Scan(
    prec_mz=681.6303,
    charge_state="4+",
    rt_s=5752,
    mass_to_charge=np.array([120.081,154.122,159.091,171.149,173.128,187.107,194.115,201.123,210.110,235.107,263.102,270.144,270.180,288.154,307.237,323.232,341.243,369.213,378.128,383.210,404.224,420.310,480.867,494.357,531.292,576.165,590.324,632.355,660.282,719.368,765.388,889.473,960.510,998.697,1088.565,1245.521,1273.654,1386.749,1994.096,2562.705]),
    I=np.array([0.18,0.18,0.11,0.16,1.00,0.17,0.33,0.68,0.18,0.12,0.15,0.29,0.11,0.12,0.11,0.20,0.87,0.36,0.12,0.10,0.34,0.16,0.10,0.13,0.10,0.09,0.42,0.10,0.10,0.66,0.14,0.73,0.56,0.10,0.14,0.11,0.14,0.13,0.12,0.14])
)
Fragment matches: 404.22 -> y3 +TQR, 590.32 -> y5 +SV, 719.37 -> y6 +E, 889.47 -> y8 +GI, 960.51 -> y9 +A, 1088.57 -> y10 +Q, 1273.65 -> y12 +NA, 201.12 -> b2 +SI, 288.15 -> b3 +S, 270.14 -> b3-H2O, 369.21 -> b4-H2O, 173.13 -> a2, 187.11 -> int SV, 270.18 -> int AVV
Call: SISVLPAVETAAVVINAQAGIESVTQR (90%)
Modifications: none; Chemical formula: C118H203N33O40; Theoretical neutral mass: 2722.4865 Da; Error: +2.0 ppm; Bonds covered: 9 of 26; Protein match: Elongation factor G (fusA, A0A2K8UCW1); Protein's organism: Candidatus Thiodictyon; Neutral mass: 2722.492 Da

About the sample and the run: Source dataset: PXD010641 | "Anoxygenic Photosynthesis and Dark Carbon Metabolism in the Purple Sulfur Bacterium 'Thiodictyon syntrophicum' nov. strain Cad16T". Sample: Candidatus Thiodictyon syntrophicum str. Cad16. Experimental condition: strain: Cad16T; genome: GCA_002813775.1; material: cells from in situ dialysis bag culture; medium: autotrophic Pfennig's medium II; setting: Lake Cadagno chemocline, in situ. Digested with trypsin. MS/MS on Q Exactive, fragmentation by HCD.